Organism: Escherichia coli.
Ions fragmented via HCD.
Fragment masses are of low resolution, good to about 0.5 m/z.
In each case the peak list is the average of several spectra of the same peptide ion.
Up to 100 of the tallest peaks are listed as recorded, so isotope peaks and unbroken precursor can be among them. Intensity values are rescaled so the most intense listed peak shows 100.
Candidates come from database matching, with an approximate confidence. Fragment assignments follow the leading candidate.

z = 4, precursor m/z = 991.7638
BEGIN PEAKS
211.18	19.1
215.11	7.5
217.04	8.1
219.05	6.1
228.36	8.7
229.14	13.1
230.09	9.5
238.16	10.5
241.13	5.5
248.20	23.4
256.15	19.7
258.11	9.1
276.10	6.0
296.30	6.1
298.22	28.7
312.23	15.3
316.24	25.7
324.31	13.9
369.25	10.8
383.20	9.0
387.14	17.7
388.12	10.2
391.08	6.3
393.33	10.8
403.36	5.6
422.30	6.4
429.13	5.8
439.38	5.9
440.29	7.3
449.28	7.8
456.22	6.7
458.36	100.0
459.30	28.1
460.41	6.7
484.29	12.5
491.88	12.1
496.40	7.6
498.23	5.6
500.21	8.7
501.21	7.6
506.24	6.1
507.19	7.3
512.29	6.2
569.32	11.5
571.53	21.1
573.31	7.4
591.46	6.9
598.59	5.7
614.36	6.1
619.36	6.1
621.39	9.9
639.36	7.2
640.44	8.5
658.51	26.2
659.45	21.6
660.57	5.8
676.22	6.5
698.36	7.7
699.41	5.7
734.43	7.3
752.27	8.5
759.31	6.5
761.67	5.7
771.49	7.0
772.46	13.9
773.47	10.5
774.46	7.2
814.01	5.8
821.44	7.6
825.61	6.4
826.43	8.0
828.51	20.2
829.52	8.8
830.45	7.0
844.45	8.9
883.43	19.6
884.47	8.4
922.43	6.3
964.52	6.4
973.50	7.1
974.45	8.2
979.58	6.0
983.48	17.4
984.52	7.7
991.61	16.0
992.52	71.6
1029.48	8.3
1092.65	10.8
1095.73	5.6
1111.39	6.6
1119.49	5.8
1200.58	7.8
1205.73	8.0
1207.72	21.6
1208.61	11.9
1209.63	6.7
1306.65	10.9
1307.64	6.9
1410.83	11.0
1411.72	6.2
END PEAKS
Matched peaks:
248.20: y2
458.36: y4
571.53: y5
658.51: y6
771.49: y7
828.51: y8
496.40: y9^2+
1092.65: y10
1207.72: y11
1306.65: y12
229.14: b2
316.24: b3
639.36: b6
1410.83: b13
640.44: y6-H2O
211.18: b2-H2O
298.22: b3-H2O
621.39: b6-H2O
459.30: y4 isotope
829.52: y8 isotope
1208.61: y11 isotope
1307.64: y12 isotope
1411.72: b13 isotope
Top hit: LDSIPLIC[+57.0215]ITGQVPASMIGTDAFQEVDTYGISIPITK (0.90)
PTMs: carbamidomethylation on C8 | Elemental formula: C177H287N41O57S2 | Protein: Acetolactate synthase isozyme 1 large subunit (ilvB, P08142) | Order taken from the database: L1-D2, I4-L6, I7-V13, P14-E25, P34-I35, T36-K37